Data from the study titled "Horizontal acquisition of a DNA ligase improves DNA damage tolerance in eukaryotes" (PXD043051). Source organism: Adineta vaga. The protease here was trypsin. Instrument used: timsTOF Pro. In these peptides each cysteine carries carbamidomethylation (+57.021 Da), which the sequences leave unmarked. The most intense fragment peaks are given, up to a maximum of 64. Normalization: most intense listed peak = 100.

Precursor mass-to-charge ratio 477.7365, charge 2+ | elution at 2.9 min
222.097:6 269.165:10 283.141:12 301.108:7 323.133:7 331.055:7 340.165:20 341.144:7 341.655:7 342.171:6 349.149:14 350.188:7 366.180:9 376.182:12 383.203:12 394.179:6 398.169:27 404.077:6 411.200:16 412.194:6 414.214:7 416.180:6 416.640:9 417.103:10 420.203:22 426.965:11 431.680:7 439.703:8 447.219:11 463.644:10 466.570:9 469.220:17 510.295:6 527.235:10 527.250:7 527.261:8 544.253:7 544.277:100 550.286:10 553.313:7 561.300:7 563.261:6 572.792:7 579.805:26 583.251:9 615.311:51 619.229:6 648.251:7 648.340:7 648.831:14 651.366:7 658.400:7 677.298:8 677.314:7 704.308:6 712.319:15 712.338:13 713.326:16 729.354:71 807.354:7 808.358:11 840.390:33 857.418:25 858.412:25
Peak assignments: y3 +NDK 376.18, y4 +A 447.22, y5 +P 544.28, y6 +A 615.31, y7 +N 729.35, y8 +Q 857.42, b3 +PQN 340.17, b4 +A 411.20, b8 808.36, y5-NH3 527.25, y7-NH3 712.32, y8-NH3 840.39, y8-H2O 2+ 420.20, b3-NH3 323.13, b4-NH3 394.18, a4 383.20, parent-NH3 2+ 469.22, int. NAP 283.14, int. PAND 398.17
Ranked matches:
* PQNAPANDK	secure
Modified residues: none
Chemical formula: C39H63N13O15
Calculated monoisotopic mass: 953.4567 Da
Precursor mass error: +1.9 ppm
Explained intensity: 54%
Neutral mass: 953.458 Da
Order taken from the database: N7-D8